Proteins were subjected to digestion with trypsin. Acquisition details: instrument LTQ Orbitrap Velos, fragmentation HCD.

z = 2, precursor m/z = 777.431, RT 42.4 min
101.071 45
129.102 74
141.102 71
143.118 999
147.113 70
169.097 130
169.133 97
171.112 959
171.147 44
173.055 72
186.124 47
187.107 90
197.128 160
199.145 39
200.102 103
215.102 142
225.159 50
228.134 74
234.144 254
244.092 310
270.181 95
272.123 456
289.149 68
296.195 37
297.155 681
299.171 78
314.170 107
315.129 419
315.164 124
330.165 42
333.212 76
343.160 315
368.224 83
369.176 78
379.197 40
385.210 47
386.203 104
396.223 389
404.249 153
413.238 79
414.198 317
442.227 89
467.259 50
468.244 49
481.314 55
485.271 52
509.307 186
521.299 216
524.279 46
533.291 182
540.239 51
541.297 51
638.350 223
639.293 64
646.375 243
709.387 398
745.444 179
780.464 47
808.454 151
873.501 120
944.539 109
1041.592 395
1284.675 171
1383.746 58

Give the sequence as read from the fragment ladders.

In neutral form, the 2+ precursor at m/z 777.431 has a mass of 1552.847 Da.

y ladder (C-terminus first), start = water + proton (19.018):
y1 147.113: +128.095 = K
y2 234.144: +87.031 = S
y3 333.212: +99.068 = V
y4 404.249: +71.037 = A
y5 533.291: +129.042 = E
y6 646.375: +113.084 = L/I
y7 745.444: +99.069 = V
y8 873.501: +128.057 = Q
y9 944.539: +71.038 = A
y10 1041.592: +97.053 = P
y 1284.675: +243.083 = a gap consistent with D + Q, or E + N, or G + W
y 1383.746: +99.071 = V
From the final y ion to the whole peptide (MH+): 170.11 = a gap consistent with A + V, or G + L/I

Stepping through the b ions from the N-terminus, beginning from a proton (1.007):
b2 171.112: +170.105 = a gap consistent with A + V, or G + L/I
b3 270.181: +99.069 = V
b4 385.210: +115.029 = D
b5 442.227: +57.017 = G

The complement of y 1041.592 lies 71.04 from b 442.227: A

The steps fix <gap 170.105>VDGAPAQVLEAVSK, where a mass stands for residues that they leave open. Read L as L or I.

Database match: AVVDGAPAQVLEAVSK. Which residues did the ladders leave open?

- AV: calculated 170.106, observed 170.105
The peptide's calculated mass is 1552.846 Da.

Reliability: 0.99
Matched peaks: y1 (147.11); y2 (234.14); y3 (333.21); y4 (404.25); y5 (533.29); y6 (646.38); y7 (745.44); y8 (873.50); y9 (944.54); y10 (1041.59); y10²⁺ (521.30); y13 (1284.68); y14 (1383.75); b2 (171.11); b3 (270.18); b4 (385.21); b5 (442.23); y1-H2O (129.10); a2 (143.12); AP-CO internal (141.10); AP internal (169.10); VV-CO internal (171.15); DG internal (173.06); VS internal (187.11); VV internal (199.15); AQ internal (200.10); VD internal (215.10); QV internal (228.13); DGA internal (244.09); VDG internal (272.12); PAQ internal (297.16); AQV internal (299.17); VVD internal (314.17); VDGA internal (343.16); PAQV internal (396.22); VLEA internal (413.24); PAQVL internal (509.31); PAQVLE internal (638.35); immonium Q (101.07)